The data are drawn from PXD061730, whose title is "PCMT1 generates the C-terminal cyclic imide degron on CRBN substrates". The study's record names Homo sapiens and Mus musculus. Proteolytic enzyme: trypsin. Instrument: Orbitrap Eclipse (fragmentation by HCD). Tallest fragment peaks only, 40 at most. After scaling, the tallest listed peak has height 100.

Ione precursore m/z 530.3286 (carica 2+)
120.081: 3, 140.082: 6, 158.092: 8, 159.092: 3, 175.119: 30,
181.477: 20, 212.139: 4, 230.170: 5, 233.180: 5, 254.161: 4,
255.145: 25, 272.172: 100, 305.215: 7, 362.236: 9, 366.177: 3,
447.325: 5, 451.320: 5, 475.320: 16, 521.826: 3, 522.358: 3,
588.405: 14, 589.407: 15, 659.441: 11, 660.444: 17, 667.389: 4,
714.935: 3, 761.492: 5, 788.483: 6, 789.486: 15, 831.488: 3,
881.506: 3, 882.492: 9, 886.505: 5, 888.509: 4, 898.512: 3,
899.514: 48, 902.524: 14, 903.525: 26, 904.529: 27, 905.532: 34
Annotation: y1-NH3 at 158.092 | y1 at 175.119 | y2-H2O at 254.161 | y2-NH3 at 255.145 | y2 at 272.172 | whole tag at 305.215 | b1 at 362.236 | a2 at 447.325 | b2 at 475.320 | b3 at 588.405 | b4 at 659.441 | b5 at 788.483
Match: [TMTpro]-GLLAEPR [probable, 95%]
Calculated mass: 1058.6409 Da
Error: +1.7 ppm
Matched intensity: 44%
Bond coverage: 6 of 6
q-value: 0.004
Precursor neutral mass: 1058.643 Da